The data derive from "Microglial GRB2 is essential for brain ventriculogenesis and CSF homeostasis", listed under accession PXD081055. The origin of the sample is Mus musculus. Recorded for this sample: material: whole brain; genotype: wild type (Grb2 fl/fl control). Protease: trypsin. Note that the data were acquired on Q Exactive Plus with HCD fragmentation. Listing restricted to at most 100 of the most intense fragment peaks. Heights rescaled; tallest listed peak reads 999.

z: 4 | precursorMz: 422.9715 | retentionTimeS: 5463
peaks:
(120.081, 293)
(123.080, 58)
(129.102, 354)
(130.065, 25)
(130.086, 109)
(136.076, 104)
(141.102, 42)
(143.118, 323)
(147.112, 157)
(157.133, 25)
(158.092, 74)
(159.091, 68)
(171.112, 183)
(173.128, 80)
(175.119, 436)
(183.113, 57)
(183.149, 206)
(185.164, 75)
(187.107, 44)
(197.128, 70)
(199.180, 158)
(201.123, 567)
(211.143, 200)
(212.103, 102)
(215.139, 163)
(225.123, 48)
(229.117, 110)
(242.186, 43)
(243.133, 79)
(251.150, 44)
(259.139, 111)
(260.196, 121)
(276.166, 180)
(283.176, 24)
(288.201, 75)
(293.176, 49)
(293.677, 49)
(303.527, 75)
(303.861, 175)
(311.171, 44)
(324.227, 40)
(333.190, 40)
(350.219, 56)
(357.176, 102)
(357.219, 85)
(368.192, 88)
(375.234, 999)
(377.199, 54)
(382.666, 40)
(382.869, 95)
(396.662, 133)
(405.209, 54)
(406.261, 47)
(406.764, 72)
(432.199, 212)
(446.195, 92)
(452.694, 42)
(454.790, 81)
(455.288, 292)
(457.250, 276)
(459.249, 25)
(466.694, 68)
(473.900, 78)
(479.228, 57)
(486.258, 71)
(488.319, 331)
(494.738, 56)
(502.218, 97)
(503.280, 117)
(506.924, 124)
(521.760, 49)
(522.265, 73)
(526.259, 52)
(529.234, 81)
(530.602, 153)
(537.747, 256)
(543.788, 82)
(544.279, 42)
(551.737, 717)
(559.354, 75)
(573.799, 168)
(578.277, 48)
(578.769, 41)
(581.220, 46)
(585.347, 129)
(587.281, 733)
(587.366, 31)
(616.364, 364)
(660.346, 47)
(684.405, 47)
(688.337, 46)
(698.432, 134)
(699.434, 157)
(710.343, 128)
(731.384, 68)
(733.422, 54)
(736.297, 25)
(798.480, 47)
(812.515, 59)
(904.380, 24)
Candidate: VAVSADPNVPNVIVTR with a calcium ion in place of two protons (+37.947 Da); the site is not settled - high, 90%
Measured neutral mass: 1687.857 Da
Peak assignments:
375.234  y3
175.119  y1
488.319  y4
143.118  a2
171.112  b2
276.166  y2
710.343  y13++
259.139  y2-NH3
158.092  y1-NH3
522.265  PNVPN internal
684.405  y6-NH3
798.480  y7
581.220  b6
311.171  PNV internal
242.186  a3